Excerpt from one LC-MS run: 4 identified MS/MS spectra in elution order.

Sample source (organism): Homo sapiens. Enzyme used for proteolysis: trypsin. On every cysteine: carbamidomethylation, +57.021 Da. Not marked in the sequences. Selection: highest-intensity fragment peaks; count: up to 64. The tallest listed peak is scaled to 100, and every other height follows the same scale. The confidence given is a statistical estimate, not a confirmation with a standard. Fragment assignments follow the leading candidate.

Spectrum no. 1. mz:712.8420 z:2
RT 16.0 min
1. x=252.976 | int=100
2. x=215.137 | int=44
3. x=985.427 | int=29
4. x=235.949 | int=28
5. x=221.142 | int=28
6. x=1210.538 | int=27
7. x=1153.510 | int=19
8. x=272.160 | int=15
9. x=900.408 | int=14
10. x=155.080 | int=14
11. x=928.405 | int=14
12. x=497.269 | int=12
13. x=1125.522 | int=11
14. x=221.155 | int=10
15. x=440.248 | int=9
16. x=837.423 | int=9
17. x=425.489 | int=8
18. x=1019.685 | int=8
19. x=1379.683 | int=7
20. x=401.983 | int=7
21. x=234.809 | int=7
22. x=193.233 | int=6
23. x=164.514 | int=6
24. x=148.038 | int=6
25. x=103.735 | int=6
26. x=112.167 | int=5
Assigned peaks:
y2 +PV 215.137
y3 +G 272.160
y5 +PA 440.248
y6 +G 497.269
b10 928.405
b11 +G 985.427
b13 +PA 1153.510
b14 +G 1210.538
a10 900.408
a13 1125.522
Leading candidate: SGDRGETGPAGPAGPV
Certainty: fairly high, 90%
Other contenders: none in contention
Modifications: none | Chemical formula: C58H93N19O23 | Calculated monoisotopic mass: 1423.6692 Da | Precursor error: +0.2 ppm | Share of listed intensity explained: 43% | Cleavages seen: 4 of 15 | From protein: Collagen alpha-1(I) chain (COL1A1, P02452) | Position in protein: 1063-1078 | Residues the ladder does not order: S1-A10, P12-A13, P15-V16

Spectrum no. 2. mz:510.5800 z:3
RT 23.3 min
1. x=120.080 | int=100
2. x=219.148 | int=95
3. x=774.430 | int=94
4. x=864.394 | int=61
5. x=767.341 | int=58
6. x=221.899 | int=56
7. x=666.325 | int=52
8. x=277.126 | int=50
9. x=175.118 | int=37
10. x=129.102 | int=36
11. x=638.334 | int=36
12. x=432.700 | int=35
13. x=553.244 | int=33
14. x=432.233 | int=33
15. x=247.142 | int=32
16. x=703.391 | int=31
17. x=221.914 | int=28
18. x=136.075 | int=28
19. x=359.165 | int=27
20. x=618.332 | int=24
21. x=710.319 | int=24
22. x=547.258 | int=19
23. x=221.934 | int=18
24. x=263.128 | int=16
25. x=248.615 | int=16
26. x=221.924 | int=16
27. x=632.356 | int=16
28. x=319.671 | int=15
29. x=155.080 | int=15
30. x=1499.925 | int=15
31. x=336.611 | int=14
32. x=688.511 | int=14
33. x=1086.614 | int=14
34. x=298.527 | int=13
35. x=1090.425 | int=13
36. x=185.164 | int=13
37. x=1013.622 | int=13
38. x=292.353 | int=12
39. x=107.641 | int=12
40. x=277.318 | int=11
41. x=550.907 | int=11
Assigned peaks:
y1 +R 175.118
y3 +AW 432.233
y4 +N(+0.98) 547.258
y5 +Y 710.319
y6 +G 767.341
y7 +P 864.394
y7++ 432.700
b3 +SRD 359.165
b4++ +H 248.615
b5 +G 553.244
b5++ 277.126
b6 +L 666.325
a6 638.334
immonium Y 136.075
Leading candidate: SRDHGLPGYN(+0.98)AWR
Certainty: high, 99%
Other contenders: none in contention
Modifications: deamidation on N10 | Chemical formula: C67H96N22O20 | Calculated monoisotopic mass: 1528.7171 Da | Precursor error: +0.7 ppm | Share of listed intensity explained: 41% | Cleavages seen: 9 of 12 | Residues the ladder does not order: S1-D3, A11-W12

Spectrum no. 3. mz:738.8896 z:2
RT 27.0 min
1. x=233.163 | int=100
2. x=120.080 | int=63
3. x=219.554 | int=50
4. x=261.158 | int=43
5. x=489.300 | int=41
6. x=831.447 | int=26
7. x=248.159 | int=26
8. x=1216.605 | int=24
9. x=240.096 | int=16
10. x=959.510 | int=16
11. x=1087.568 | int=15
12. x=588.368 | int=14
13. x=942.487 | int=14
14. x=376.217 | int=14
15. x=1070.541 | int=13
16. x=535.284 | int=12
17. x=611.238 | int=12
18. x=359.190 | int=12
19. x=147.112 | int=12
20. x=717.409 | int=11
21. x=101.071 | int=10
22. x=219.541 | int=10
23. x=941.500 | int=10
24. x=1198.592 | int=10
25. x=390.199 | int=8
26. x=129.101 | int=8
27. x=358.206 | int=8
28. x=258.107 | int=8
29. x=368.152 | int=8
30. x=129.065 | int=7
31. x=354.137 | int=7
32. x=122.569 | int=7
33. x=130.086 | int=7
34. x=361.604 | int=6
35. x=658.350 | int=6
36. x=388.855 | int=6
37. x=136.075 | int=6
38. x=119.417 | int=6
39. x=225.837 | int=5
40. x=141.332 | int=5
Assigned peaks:
y1 +K 147.112
y2 +T 248.159
y3 +Q 376.217
y4 +L 489.300
y5 +V 588.368
y6 +Q(+0.98) 717.409
y7 +N 831.447
y8 +Q 959.510
y9 +Q 1087.568
y10 +E 1216.605
b2 +FL 261.158
b3 +E 390.199
y1-H2O 129.101
y1-NH3 130.086
y3-H2O 358.206
y3-NH3 359.190
y8-H2O 941.500
y8-NH3 942.487
y9-NH3 1070.541
y9-H2O++ 535.284
y10-H2O 1198.592
a2 233.163
internal-EQ-H2O 240.096
internal-EQ 258.107
immonium Q 101.071
immonium F 120.080
Leading candidate: FLEQQNQ(+0.98)VLQTK
Certainty: fairly high, 90%
Other contenders: FLEQQN(+0.98)QVLQTK [very low, 5%]
Modifications: deamidation on Q7 | Chemical formula: C65H105N17O22 | Calculated monoisotopic mass: 1475.7620 Da | Precursor error: +1.8 ppm | Share of listed intensity explained: 79% | Cleavages seen: 10 of 11 | Residues the ladder does not order: F1-L2

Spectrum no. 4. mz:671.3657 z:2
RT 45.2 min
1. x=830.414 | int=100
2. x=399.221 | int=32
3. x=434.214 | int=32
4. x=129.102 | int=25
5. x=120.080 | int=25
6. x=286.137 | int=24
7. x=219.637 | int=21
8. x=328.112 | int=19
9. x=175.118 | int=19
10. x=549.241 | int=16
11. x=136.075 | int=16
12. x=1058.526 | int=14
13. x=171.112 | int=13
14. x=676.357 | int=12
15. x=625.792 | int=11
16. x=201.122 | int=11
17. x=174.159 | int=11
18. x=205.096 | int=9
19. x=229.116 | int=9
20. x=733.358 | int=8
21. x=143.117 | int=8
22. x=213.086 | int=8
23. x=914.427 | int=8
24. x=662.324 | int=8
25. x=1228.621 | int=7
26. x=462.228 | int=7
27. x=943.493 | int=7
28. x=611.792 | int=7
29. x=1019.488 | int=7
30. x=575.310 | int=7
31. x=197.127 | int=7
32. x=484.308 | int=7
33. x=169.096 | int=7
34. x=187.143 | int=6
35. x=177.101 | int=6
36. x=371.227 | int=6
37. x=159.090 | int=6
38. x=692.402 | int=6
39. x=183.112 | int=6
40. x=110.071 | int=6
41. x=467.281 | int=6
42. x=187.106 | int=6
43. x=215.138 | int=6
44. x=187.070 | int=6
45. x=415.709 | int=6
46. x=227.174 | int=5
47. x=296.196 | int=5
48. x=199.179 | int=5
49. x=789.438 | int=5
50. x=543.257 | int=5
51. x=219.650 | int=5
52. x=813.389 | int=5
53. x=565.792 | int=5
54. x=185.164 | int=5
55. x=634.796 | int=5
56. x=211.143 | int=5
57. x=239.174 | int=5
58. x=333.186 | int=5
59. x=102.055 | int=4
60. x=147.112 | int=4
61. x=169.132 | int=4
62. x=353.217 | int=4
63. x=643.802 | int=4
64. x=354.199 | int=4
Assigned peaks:
y1 +R 175.118
y3 +MQ 434.214
y4 +N(+0.98) 549.241
y5 +L 662.324
y6 +A 733.358
y7 +P 830.414
y7++ 415.709
y8 +L 943.493
y9 +D 1058.526
y11 +GL 1228.621
b2 +IG 171.112
b4 +LD 399.221
y7-NH3 813.389
a2 143.117
a4 371.227
internal-PA 169.096
internal-LD-CO 201.122
internal-LP 211.143
internal-LD 229.116
internal-GLD 286.137
Leading candidate: IGLDLPALN(+0.98)MQR
Certainty: fairly high, 95%
Other contenders: none in contention
Modifications: deamidation on N9 | Chemical formula: C58H100N16O18S | Calculated monoisotopic mass: 1340.7122 Da | Precursor error: +3.4 ppm | Share of listed intensity explained: 49% | Cleavages seen: 10 of 11 | From protein: Myeloperoxidase (MPO, P05164) | Position in protein: 579-590 | Residues the ladder does not order: M10-Q11